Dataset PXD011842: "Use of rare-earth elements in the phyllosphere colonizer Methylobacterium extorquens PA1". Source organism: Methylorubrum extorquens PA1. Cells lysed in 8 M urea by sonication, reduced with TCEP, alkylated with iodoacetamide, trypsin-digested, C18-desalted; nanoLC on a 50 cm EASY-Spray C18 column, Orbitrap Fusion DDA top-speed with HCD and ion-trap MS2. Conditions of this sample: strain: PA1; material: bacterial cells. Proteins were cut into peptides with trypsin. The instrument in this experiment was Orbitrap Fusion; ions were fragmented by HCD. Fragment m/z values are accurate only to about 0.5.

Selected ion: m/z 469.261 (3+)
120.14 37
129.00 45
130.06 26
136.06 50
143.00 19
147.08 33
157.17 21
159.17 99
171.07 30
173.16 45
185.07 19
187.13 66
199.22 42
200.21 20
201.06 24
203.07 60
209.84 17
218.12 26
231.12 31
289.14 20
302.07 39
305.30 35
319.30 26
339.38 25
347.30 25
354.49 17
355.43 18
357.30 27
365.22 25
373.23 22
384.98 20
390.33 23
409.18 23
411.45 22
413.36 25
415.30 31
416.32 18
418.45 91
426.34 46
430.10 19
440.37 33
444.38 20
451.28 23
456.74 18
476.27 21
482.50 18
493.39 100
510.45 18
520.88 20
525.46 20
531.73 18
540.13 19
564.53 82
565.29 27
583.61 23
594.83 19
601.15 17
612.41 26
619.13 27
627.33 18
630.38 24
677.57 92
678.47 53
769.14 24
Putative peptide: SVVEQSVLAGAFAK
Reliability: 99%
Modified residues: none | Molecular formula: C63H104N16O20 | Monoisotopic mass: 1404.7613 Da | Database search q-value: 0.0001 | Protein: DNA gyrase subunit B (gyrB, A0A2N9ARK0) | Position in protein: 620-633 | Species: Methylorubrum extorquens
Fragment ions:
120.14 37 imm F
129.00 45 ?
130.06 26 ?
136.06 50 ?
143.00 19 ?
147.08 33 y1
157.17 21 ?
159.17 99 a2
171.07 30 ?
173.16 45 ?
185.07 19 ?
187.13 66 b2
199.22 42 ?
200.21 20 ?
201.06 24 ?
203.07 60 ?
209.84 17 ?
218.12 26 y2
231.12 31 ?
289.14 20 ?
302.07 39 ?
305.30 35 ?
319.30 26 ?
339.38 25 y7^2+
347.30 25 y3-H2O
354.49 17 ?
355.43 18 ?
357.30 27 ?
365.22 25 y3
373.23 22 ?
384.98 20 ?
390.33 23 ?
409.18 23 ?
411.45 22 ?
413.36 25 ?
415.30 31 b4
416.32 18 ?
418.45 91 ?
426.34 46 ?
430.10 19 ?
440.37 33 ?
444.38 20 ?
451.28 23 ?
456.74 18 ?
476.27 21 ?
482.50 18 ?
493.39 100 y5
510.45 18 ?
520.88 20 ?
525.46 20 ?
531.73 18 ?
540.13 19 ?
564.53 82 y6
565.29 27 ?
583.61 23 ?
594.83 19 b12^2+
601.15 17 ?
612.41 26 b6-H2O
619.13 27 ?
627.33 18 ?
630.38 24 b6 or b13^2+
677.57 92 y7
678.47 53 y7 isotope
769.14 24 ?